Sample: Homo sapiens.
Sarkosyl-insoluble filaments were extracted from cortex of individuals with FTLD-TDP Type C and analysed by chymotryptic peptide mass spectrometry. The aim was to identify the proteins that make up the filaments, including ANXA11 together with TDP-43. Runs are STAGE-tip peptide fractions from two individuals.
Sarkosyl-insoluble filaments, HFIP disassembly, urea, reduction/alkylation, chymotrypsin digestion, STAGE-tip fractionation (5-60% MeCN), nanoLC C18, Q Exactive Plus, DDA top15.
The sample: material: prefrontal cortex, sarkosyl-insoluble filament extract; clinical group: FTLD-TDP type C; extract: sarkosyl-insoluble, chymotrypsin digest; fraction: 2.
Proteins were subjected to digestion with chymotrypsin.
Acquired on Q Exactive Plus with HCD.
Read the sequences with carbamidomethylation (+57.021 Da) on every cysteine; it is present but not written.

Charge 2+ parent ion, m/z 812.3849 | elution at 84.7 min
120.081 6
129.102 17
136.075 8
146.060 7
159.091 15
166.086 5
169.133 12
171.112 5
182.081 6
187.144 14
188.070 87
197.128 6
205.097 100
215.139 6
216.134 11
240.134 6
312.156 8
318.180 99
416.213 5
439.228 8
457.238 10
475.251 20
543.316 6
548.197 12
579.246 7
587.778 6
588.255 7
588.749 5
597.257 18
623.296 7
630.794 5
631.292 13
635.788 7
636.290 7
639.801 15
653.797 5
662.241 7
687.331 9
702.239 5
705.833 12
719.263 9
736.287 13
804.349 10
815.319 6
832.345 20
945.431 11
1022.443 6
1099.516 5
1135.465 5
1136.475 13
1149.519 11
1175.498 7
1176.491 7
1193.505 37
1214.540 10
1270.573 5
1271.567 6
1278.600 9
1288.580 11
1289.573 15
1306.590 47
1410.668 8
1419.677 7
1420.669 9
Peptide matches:
1. SKASTPN[+0.9840]GYDNGIIW - 95%
Monoisotopic mass: 1622.7577 Da
Precursor mass error: -1.5 ppm
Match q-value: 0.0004
Protein match: Fibrinogen gamma chain (FGG, P02679)
Precursor neutral mass: 1622.755 Da
Peak identities:
y1+ 205.097
y2+ 318.180
y10+ 1149.519
b2+ 216.134
b5+ 475.251
b7+ 687.331
b10+ 1022.443
b11+ 1136.475
b12+ 1193.505
b12++ 597.257
b13+ 1306.590
b13++ 653.797
b14+ 1419.677
b5-H2O+ 457.238
b12-H2O+ 1175.498
b12-H2O++ 588.255
b13-H2O+ 1288.580
b13-NH3+ 1289.573
a13+ 1278.600
int GI 171.112
int PN[+0.9840]GYD 548.197
int PN[+0.9840]GYDN 662.241
immonium Y 136.075
immonium W 159.091
b12-H2O+ isotope 1176.491
b14+ isotope 1420.669